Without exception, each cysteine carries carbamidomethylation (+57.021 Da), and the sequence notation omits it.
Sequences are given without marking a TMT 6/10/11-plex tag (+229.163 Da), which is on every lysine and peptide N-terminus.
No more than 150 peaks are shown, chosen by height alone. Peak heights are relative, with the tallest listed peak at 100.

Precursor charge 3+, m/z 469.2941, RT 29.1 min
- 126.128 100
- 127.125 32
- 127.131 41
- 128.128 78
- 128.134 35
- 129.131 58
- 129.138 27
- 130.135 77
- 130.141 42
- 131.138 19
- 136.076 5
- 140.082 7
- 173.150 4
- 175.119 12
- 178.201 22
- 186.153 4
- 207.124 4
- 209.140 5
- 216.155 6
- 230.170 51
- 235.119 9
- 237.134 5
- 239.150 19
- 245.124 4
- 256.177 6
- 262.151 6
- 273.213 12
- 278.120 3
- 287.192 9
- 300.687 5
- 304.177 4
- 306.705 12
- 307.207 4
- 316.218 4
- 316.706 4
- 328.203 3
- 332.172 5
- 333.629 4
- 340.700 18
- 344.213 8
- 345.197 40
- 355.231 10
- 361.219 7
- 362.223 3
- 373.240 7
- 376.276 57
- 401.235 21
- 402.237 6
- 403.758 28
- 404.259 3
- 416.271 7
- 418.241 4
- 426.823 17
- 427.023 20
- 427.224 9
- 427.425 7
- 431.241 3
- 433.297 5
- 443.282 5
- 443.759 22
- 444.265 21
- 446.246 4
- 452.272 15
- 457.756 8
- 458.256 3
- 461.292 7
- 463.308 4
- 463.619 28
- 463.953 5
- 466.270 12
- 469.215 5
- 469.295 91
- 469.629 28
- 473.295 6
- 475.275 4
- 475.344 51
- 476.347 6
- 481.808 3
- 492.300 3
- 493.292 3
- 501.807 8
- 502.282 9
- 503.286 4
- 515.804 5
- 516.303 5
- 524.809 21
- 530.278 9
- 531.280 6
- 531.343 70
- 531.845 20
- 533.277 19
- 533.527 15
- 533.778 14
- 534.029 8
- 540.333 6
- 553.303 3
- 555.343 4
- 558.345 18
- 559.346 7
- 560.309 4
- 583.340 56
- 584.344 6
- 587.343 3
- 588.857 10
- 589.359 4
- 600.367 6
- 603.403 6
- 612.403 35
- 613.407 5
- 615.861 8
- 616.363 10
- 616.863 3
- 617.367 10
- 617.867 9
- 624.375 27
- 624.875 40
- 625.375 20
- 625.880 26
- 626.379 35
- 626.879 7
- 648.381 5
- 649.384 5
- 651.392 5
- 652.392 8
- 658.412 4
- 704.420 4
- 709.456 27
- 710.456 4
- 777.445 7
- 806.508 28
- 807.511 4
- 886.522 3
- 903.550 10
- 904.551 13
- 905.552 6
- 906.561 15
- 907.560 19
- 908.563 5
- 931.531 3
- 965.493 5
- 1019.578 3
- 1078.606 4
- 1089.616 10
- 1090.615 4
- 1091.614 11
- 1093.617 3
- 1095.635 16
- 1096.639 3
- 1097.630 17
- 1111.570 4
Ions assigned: 376.276 y1 +K, 475.344 y2 +V, 612.403 y3 +H, 306.705 y3++, 709.456 y4 +P, 355.231 y4++, 806.508 y5 +P, 403.758 y5++, 481.808 y6++ +R, 531.343 y7++ +V, 345.197 b1 +D, 600.367 b3 +VR, 300.687 b3++, 931.531 b6 +PPH, 466.270 b6++, 515.804 b7++ +V, 473.295 y6-NH3++, 583.340 b3-NH3, 340.700 b4-NH3++, 777.445 b5-NH3, 457.756 b6-NH3++, 416.271 a2, 463.619 prec-NH3+++, 469.295 prec+++, 332.172 int. PPH, 431.241 int. PPHV, 230.170 cleaved tag, 126.128 tag reporter, 127.125 tag reporter, 127.131 tag reporter, 128.128 tag reporter, 128.134 tag reporter, 129.131 tag reporter, 129.138 tag reporter, 130.135 tag reporter, 130.141 tag reporter, 131.138 tag reporter, 307.207 y3++ iso1, 404.259 y5++ iso1, 458.256 b6-NH3++ iso1, 463.953 prec-NH3+++ iso1, 469.629 prec+++ iso1, 476.347 y2 iso1, 516.303 b7++ iso1, 531.845 y7++ iso1, 584.344 b3-NH3 iso1, 613.407 y3 iso1, 710.456 y4 iso1, 807.511 y5 iso1
Assignment: DVRPPHVK
Match confidence: confident, 99%
Mods: only the fixed ones
Chemical formula: C58[13C]8H110N16[15N]2O15
Cleavages seen: 7 of 7
Species: Mus musculus
Neutral mass: 1404.860 Da
Stretches of unproven order: none

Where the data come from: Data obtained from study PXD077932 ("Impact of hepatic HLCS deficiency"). Material from Mus musculus was analysed. Conditions of this sample: run type: fraction series; material: liver; genotype: Hlcs floxed; time: 24 h fasted; tmt mix: eGFP-injected control and iCre-injected Hlcs liver knockout; fraction: 4. Proteins were proteolysed with trypsin. The fragmentation method was HCD, and the measurements were made on Orbitrap Fusion Lumos.